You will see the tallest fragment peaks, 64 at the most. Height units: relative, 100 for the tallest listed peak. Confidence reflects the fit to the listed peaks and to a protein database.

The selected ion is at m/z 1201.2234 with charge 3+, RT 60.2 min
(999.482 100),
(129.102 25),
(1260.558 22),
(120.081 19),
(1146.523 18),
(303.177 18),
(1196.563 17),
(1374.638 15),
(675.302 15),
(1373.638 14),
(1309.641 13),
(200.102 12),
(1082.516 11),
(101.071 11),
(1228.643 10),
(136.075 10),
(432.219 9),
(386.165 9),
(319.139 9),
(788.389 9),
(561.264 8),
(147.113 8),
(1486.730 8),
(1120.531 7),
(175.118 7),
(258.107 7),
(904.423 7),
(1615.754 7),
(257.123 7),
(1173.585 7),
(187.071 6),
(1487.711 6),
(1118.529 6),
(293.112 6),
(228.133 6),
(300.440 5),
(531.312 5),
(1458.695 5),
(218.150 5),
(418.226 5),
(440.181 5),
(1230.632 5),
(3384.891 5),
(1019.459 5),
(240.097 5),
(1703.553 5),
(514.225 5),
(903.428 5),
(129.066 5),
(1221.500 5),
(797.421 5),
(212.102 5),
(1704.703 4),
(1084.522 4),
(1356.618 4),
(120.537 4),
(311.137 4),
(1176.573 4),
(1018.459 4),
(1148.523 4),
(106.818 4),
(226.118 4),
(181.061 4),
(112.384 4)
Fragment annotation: [(999.48, "y8"), (1260.56, "y10"), (120.08, "imm. F"), (1146.52, "y9"), (303.18, "y2"), (1196.56, "y10-CH4SO"), (1374.64, "y11+i"), (675.30, "y5"), (1373.64, "y11"), (1309.64, "y11-CH4SO"), (200.10, "AQ internal"), (1082.52, "y9-CH4SO"), (101.07, "imm. Q"), (136.08, "imm. Y"), (432.22, "y3"), (386.17, "b4"), (788.39, "y6"), (561.26, "y4"), (1486.73, "y12"), (175.12, "y1"), (258.11, "b3"), (1615.75, "y13"), (257.12, "QQ internal"), (187.07, "b2"), (293.11, "YE internal"), (228.13, "LN internal"), (440.18, "FYE internal"), (1019.46, "b9+i"), (240.10, "b3-H2O"), (514.23, "b5"), (903.43, "b8"), (212.10, "PN internal"), (1356.62, "y11-NH3"), (311.14, "FY internal"), (1018.46, "b9")]
Potential peptides:
- ADAQQNKFN[Deamidated]KDQQSAFYEILNM[Oxidation]PNLNEEQR as its M+1 isotope (prob. 0.50)
- ADAQQNKFN[Deamidated]KDQQ[Deamidated]SAFYEILNM[Oxidation]PNLNEEQR (prob. 0.20)
- ADAQQNKFN[Deamidated]KDQ[Deamidated]QSAFYEILNM[Oxidation]PNLNEEQR (prob. 0.20)
From protein: Immunoglobulin G-binding protein A (spa, P38507) | Protein positions: 93-122 | Taxon: Staphylococcus aureus

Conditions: The sample is from Mus musculus. Sample details: strain: Fh1fl/fl cell line; material: cells; genotype: wild type (Fh1 floxed); time: 48 hours culture; extract: RIME immunoprecipitation, on-bead tryptic digest. The peptides result from digestion with trypsin. The instrument in this experiment was Q Exactive HF; ions were fragmented by HCD.